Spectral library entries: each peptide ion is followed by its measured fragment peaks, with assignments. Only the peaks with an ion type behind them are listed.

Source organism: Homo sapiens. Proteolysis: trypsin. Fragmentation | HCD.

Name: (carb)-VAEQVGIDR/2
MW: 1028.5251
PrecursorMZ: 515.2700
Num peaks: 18
143.081 56 b1
158.092 8 y1-NH3
175.119 64 y1
214.118 32 b2
273.119 7 y2-NH3
290.145 16 y2
329.145 23 int AEQ
343.160 15 b3
403.227 10 y3
428.213 7 int AEQV
443.221 7 y4-NH3
460.250 100 y4
559.318 63 y5
669.370 7 y6-H2O
687.377 47 y6
798.407 10 y7-H2O
816.419 42 y7
887.456 97 y8
Estimated confidence: 99%